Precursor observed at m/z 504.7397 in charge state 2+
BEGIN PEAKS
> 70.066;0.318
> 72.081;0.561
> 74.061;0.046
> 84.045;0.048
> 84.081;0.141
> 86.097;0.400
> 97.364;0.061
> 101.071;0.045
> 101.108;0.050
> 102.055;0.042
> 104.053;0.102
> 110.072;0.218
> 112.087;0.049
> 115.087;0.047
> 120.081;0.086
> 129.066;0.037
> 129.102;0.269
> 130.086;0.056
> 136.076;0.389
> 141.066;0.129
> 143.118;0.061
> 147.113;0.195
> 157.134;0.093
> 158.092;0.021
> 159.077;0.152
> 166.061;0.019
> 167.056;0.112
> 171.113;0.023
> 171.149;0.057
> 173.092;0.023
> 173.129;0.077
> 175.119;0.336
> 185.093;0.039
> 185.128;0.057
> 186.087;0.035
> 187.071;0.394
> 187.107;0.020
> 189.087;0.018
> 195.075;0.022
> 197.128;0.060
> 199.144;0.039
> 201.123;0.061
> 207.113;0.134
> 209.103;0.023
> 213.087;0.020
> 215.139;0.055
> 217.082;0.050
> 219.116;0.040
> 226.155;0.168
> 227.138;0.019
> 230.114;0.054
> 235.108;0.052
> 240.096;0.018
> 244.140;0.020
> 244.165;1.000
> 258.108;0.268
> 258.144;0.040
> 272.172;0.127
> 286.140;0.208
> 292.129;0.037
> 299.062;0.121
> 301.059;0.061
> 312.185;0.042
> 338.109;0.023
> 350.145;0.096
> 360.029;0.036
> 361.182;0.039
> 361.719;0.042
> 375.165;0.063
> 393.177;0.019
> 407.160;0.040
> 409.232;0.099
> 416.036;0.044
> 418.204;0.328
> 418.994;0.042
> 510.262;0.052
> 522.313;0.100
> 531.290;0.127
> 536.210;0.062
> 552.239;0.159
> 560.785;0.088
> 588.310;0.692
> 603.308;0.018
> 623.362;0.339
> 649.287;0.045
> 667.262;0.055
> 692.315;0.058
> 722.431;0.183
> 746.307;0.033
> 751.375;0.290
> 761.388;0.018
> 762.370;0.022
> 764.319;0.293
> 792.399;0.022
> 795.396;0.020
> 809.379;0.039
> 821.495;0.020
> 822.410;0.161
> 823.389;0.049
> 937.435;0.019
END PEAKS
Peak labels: y(1) +R = 175.119; y(3) +AD = 361.182; y(4) +G = 418.204; y(5) +L = 531.290; y(6) +G = 588.310; y(7) +Y = 751.375; y(8) +A = 822.410; y(9) +D = 937.435; b(2) +AD = 187.071; b(3) +A = 258.108; y(1)-NH3 = 158.092; b(3)-H2O = 240.096; a(2) = 159.077; a(3) = 230.114; int AYG = 292.129; L/I immonium = 86.097; R-NH3 immonium = 112.087; Y immonium = 136.076
Leading candidate: ADAYGLGADR (prob. 99%)
Precursor mass error: -2.4 ppm | Bond coverage: 8 of 9 | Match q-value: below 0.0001 | From protein: Alanine racemase (Pden_3689, A1B8B2) | Location: 58-67 | Protein's organism: Paracoccus denitrificans | Order taken from the database: A8-D9

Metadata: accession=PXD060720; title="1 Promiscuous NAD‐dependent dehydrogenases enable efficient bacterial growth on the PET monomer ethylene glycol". Sample source (organism): Paracoccus denitrificans SD1. Sample details: material: cells. The proteins underwent trypsin digestion. Setup: Orbitrap Exploris 480, HCD.